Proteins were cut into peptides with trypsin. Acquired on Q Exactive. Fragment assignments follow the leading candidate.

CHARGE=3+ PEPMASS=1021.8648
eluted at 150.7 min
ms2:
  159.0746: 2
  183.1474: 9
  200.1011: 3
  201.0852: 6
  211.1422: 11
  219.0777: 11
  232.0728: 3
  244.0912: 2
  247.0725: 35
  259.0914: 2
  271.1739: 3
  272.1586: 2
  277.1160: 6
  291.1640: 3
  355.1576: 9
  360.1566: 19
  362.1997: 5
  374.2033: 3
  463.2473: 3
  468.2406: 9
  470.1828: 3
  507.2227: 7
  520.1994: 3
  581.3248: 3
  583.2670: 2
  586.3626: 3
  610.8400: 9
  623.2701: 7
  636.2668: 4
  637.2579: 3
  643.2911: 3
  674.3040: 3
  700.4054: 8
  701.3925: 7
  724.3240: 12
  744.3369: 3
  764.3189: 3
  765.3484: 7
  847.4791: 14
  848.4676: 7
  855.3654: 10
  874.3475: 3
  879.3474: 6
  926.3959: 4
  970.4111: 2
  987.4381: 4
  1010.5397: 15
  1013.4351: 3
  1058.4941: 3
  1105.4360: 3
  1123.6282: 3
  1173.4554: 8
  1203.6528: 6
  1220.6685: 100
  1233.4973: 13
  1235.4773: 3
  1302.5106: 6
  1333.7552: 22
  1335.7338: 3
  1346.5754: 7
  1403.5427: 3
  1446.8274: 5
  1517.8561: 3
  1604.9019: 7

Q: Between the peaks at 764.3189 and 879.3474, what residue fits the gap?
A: The two peaks differ by 115.0285; this matches aspartate (D), residue mass 115.0269.

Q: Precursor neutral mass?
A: 3062.573 Da, where the mass equals 3 times (m/z − 1.00728).

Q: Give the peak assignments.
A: 586.3626 y5+; 700.4054 y6+; 847.4791 y7+; 1010.5397 y8+; 1123.6282 y9+; 1220.6685 y10+; 610.8400 y10++; 1333.7552 y11+; 1446.8274 y12+; 1517.8561 y13+; 1604.9019 y14+; 247.0725 b2+; 360.1566 b3+; 507.2227 b4+; 636.2668 b5+; 764.3189 b6+; 879.3474 b7+; 1105.4360 b9+; 1233.4973 b10+; 1346.5754 b11+; 271.1739 y2-NH3+; 1203.6528 y10-NH3+; 219.0777 a2+; 159.0746 int SA; 183.1474 int LP-CO; 211.1422 int LP; 244.0912 int QD; 272.1586 int LSA; 277.1160 int FE; 355.1576 int PEQ; 374.2033 int PLY; 468.2406 int PEQI; 470.1828 int EQDP; 520.1994 int FEQD; 581.3248 int PEQIL

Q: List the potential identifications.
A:
1) DMIFEQDPEQILSAILPLYFNGQILR (confidence 0.99)

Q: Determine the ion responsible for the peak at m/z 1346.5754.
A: For m/z 1346.5754, the assignment is b11+: the first 11 residues (DMIFEQDPEQI), charge 1+.

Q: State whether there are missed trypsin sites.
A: Count: 0.